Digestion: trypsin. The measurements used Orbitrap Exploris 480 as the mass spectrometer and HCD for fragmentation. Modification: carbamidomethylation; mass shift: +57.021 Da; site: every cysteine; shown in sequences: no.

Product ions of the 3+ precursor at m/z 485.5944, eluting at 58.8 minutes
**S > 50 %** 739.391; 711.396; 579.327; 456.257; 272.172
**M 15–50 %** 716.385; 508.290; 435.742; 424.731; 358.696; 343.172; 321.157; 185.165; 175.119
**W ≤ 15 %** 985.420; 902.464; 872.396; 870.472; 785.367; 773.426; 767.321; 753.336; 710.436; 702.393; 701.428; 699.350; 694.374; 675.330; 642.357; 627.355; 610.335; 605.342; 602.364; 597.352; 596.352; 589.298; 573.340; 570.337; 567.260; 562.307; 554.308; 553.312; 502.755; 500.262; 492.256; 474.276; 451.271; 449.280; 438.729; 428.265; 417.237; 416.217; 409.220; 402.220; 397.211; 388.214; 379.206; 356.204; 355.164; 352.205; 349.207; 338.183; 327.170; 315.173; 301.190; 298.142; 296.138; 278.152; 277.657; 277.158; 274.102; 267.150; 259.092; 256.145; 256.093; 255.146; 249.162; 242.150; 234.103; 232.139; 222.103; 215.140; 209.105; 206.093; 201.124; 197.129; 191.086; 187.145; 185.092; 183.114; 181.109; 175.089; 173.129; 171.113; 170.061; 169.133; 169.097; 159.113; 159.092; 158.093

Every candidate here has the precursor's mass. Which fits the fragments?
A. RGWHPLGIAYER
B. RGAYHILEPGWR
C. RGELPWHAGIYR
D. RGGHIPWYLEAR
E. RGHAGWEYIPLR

It is C, RGELPWHAGIYR.

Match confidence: secure, 99%
Peak assignments: y1-NH3 158.093 | immonium W 159.092 | int GI 171.113 | y1 175.119 | int HA-CO 181.109 | int HA 209.105 | int AGI 242.150 | b5(2+) 277.158 | y2-NH3 321.157 | y2 338.183 | b3 343.172 | y6(2+) 358.696 | int GELP 397.211 | a4 428.265 | b7(2+) 438.729 | y3 451.271 | b4 456.257 | y8(2+) 500.262 | b9(2+) 502.755 | y4 508.290 | b5 553.312 | y5 579.327 | a6 711.396 | y6 716.385 | b6 739.391 | y7 902.464